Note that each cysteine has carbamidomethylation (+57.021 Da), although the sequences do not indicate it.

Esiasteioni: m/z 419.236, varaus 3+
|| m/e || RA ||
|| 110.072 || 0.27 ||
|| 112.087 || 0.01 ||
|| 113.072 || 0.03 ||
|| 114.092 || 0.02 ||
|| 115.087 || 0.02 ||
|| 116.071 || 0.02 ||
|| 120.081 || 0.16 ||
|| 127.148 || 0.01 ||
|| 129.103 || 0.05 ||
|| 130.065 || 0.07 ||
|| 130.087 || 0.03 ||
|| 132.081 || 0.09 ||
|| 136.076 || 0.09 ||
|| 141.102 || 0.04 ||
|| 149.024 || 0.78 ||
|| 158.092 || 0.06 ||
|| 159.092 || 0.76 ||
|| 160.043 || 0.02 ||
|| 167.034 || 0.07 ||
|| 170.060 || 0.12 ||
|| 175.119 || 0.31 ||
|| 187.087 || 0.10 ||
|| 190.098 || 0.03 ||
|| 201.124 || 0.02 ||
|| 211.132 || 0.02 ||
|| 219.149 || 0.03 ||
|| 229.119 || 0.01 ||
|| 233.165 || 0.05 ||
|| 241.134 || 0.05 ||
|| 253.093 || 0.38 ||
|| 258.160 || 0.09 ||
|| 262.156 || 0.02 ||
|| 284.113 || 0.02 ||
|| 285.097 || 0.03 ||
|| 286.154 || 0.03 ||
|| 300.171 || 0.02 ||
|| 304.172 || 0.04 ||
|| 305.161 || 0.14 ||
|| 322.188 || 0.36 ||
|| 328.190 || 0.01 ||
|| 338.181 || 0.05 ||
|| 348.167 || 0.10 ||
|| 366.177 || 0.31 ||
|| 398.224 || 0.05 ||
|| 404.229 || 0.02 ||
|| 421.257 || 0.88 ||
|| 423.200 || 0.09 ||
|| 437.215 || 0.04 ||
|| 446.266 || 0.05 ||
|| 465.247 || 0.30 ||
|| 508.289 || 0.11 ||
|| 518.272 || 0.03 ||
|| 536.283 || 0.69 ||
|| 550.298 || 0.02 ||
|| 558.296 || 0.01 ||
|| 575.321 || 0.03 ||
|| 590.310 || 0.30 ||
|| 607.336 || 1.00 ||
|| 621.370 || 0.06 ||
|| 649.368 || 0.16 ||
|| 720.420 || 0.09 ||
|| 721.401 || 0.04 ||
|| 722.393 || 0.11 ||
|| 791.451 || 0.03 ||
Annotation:
175.119  y1 +R
322.188  y2 +F
421.257  y3 +V
211.132  y3++
607.336  y4 +W
304.172  y4++
720.420  y5 +L
791.451  y6 +A
253.093  b2 +HD
366.177  b3 +I
465.247  b4 +V
536.283  b5 +A
649.368  b6 +L
158.092  y1-NH3
305.161  y2-NH3
404.229  y3-NH3
590.310  y4-NH3
348.167  b3-H2O
518.272  b5-H2O
338.181  a3
508.289  a5
621.370  a6
201.124  internal-DI-CO
229.119  internal-DI
258.160  internal-WV-CO
286.154  internal-WV
300.171  internal-LW
328.190  internal-DIV
110.072  immonium H
112.087  immonium R-NH3
120.081  immonium F
159.092  immonium W
Peptide: HDIVALWVFR
Confidence in the match: secure, 99%
Formula: C61H90N16O13; Calculated monoisotopic mass: 1254.6873 Da; Explained intensity: 75%; Bonds covered: 8 of 9; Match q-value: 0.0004; Neutral mass: 1254.686 Da; Stretches of unproven order: H1-D2

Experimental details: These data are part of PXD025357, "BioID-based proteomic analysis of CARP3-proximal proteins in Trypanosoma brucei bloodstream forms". Sampled organism(s): Trypanosoma brucei. Sample details: material: cells; time: bloodstream form. Digestion: trypsin. The instrument used was Q Exactive. The software merged each recognised isotope cluster into one peak at charge 1.